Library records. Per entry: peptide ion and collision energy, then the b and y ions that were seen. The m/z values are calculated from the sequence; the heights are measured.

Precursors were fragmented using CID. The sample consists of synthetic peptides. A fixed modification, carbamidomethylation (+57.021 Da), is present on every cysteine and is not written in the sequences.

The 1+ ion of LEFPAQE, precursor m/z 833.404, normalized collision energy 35
720.320		2 y6
686.351		45 b6
591.277		62 y5
558.292		7 b5
487.255		2 b4
444.209		100 y4
347.156		2 y3
276.119		4 y2

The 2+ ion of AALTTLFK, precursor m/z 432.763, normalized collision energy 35
793.482		4 y7
722.445		100 y6
718.413		4 b7
609.361		43 y5
571.345		3 b6
508.313		10 y4
407.265		3 y3
397.245		3 y7(2+)
361.726		35 y6(2+)
357.213		6 b4
294.181		5 y2
256.166		13 b3
147.113		2 y1
143.081		16 b2

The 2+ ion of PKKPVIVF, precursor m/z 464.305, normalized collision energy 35
830.550		1 y7
762.524		8 b7
702.455		7 y6
663.455		14 b6
574.360		2 y5
550.371		4 b5
381.765		100 b7(2+)
354.250		2 b3
332.231		3 b6(2+)
265.155		8 y2
226.155		4 b2
166.086		5 y1

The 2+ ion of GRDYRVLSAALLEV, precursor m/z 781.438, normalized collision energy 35
1348.747		6 y12
1233.720		57 y11
1202.664		2 b11
1089.580		2 b10
1070.657		1 y10
860.474		3 b7
815.487		1 y8
752.928		5 y13(2+)
747.390		1 b6
722.899		100 b13(2+)
658.378		43 b12(2+)
648.321		4 b5
601.836		34 b11(2+)
545.294		16 b10(2+)
544.334		1 y5
535.832		1 y10(2+)
509.775		7 b9(2+)
492.220		3 b4
474.257		2 b8(2+)
430.741		2 b7(2+)
360.213		1 y3
329.157		30 b3

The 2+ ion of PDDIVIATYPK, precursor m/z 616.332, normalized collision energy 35
1134.604		15 y10
1085.551		2 b10
1019.577		31 y9
988.499		6 b9
904.550		17 y8
825.435		9 b8
791.466		100 y7
724.388		10 b7
692.398		83 y6
653.350		16 b6
579.314		56 y5
567.806		1 y10(2+)
540.266		38 b5
510.292		2 y9(2+)
508.277		19 y4
452.779		2 y8(2+)
441.198		34 b4
407.229		18 y3
396.237		2 y7(2+)
328.114		52 b3
244.166		12 y2
213.087		9 b2

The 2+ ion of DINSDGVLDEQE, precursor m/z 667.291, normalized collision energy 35
814.394		43 b8
701.310		71 b7
633.273		100 y5
602.242		14 b6
520.189		86 y4
405.162		14 y3
276.119		14 y2
229.118		14 b2

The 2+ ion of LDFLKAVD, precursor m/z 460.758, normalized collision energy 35
807.425		9 y7
787.471		45 b7
692.398		100 y6
688.403		11 b6
617.366		3 b5
545.329		21 y5
489.271		9 b4
432.245		28 y4
404.216		3 y7(2+)
394.239		33 b7(2+)
376.187		15 b3
346.703		22 y6(2+)
344.705		2 b6(2+)
309.186		1 b5(2+)
304.150		2 y3
233.113		5 y2
229.118		39 b2
134.045		6 y1

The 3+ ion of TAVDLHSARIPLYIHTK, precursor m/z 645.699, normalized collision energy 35
1161.637		1 b11
1064.585		6 b10
984.588		4 y8
951.501		2 b9
917.520		9 y16(2+)
894.991		13 b16(2+)
882.002		100 y15(2+)
871.504		27 y7
844.468		19 b15(2+)
832.468		78 y14(2+)
795.400		5 b8
775.938		34 b14(2+)
774.451		27 y6
724.362		9 b7
719.396		14 b13(2+)
718.412		66 y12(2+)
661.367		9 y5
649.883		5 y11(2+)
637.864		10 b12(2+)
637.330		30 b6
606.367		22 y10(2+)
581.322		17 b11(2+)
570.848		8 y9(2+)
532.796		24 b10(2+)
500.271		10 b5
498.303		12 y4
476.254		21 b9(2+)
436.255		9 y7(2+)
398.203		2 b8(2+)
387.729		3 y6(2+)
387.187		9 b4
385.219		5 y3
331.187		3 y5(2+)
272.160		3 b3
249.655		1 y4(2+)
248.160		3 y2

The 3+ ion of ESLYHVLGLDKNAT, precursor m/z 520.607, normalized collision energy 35
831.457		3 y8
729.357		3 b6
720.878		18 b13(2+)
718.373		100 y7
715.886		3 y13(2+)
685.359		1 b12(2+)
672.370		8 y12(2+)
661.352		12 y6
615.828		26 y11(2+)
564.290		1 b10(2+)
548.267		80 y5
534.296		19 y10(2+)
506.777		4 b9(2+)
493.229		7 b4
465.766		3 y9(2+)
433.241		9 y4
421.724		7 b7(2+)
416.232		9 y8(2+)
365.182		1 b6(2+)
359.690		27 y7(2+)
331.179		20 y6(2+)
274.637		3 y5(2+)

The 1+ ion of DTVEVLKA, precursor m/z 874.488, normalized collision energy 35
785.440		3 b7
759.461		32 y7
658.413		7 y6
657.345		71 b6
559.345		10 y5
544.261		100 b5
445.193		60 b4
430.302		12 y4
331.234		16 y3
316.150		8 b3

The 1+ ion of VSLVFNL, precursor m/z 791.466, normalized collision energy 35
692.398		6 y6
660.372		85 b6
605.366		32 y5
546.329		100 b5
492.282		23 y4
399.260		55 b4
393.213		49 y3
300.192		27 b3
246.145		5 y2

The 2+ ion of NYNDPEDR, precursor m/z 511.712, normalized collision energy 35
848.306		2 b7
745.311		100 y6
733.279		2 b6
631.268		26 y5
516.241		6 y4
454.691		17 y7(2+)
419.188		2 y3
392.156		5 b3
290.146		9 y2
278.114		42 b2
175.119		4 y1

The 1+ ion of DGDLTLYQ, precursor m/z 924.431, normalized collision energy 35
809.404		4 y7
778.362		100 b7
752.383		2 y6
637.356		3 y5
615.298		35 b6
524.271		6 y4
502.214		4 b5
423.224		3 y3
401.167		4 b4
310.140		3 y2

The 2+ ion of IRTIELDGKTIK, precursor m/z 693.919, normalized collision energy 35
1240.726		12 b11
1127.642		9 b10
1117.646		8 y10
1026.594		44 b9
1016.599		8 y9
903.515		3 y8
898.499		11 b8
841.478		100 b7
774.472		11 y7
726.451		16 b6
661.388		22 y6
637.377		14 y11(2+)
620.867		34 b11(2+)
613.367		27 b5
564.325		20 b10(2+)
559.327		5 y10(2+)
546.361		83 y5
513.801		6 b9(2+)
508.803		2 y9(2+)
489.340		3 y4
484.324		9 b4
452.261		3 y8(2+)
421.243		2 b7(2+)
387.740		2 y7(2+)
371.240		3 b3
361.245		16 y3
270.192		5 b2
260.197		8 y2